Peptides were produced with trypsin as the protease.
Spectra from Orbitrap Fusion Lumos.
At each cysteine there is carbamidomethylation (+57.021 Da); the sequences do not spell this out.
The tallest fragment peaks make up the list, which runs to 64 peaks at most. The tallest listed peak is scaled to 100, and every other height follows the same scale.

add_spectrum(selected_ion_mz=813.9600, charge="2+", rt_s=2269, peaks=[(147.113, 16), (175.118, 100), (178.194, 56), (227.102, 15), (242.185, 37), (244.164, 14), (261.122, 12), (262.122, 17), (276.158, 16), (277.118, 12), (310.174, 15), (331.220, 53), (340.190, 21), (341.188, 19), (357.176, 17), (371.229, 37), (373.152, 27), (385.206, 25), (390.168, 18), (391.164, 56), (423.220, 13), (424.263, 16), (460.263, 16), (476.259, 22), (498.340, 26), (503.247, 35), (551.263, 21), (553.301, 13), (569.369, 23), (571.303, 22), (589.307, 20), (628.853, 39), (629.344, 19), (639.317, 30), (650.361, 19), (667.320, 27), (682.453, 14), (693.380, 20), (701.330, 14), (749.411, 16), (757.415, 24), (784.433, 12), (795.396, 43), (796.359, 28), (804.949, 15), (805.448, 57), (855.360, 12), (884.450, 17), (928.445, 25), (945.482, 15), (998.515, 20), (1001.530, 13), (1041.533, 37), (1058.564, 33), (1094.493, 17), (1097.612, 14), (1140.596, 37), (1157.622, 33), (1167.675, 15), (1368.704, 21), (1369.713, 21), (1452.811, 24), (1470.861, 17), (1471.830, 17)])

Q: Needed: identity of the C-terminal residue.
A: R = arginine.

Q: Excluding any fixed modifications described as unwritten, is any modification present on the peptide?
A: None to report.

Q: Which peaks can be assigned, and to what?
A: y1 at 175.118, y2 at 331.220, y3 at 460.263, y4 at 589.307, y7 at 945.482, y8 at 1058.564, y9 at 1157.622, y10 2+ at 628.853, y11 2+ at 693.380, y12 2+ at 757.415, b2 at 242.185, b3 at 371.229, b5 at 569.369, b6 at 682.453, b10 at 1167.675, b12 at 1452.811, y4-H2O at 571.303, y5-NH3 at 701.330, y7-NH3 at 928.445, y8-NH3 at 1041.533, y9-NH3 at 1140.596, y11-NH3 at 1368.704, parent-H2O 2+ at 804.949, parent-NH3 2+ at 805.448, int(QVE) at 357.176, y11-NH3 iso1 at 1369.713

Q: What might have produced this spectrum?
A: LKEVVLQVEEERR - high, 99%

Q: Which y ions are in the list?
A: y1, y2, y3, y4, y7, y8, y9, y10, y11 and y12.

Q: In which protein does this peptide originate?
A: Myosin-14 (MYH14, Q7Z406), residues 1868 to 1880.

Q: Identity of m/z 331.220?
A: That's y2 at m/z 331.220, in other words the last 2 residues (RR), charge 1+.

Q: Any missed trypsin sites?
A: missed=2; after K2 and R12.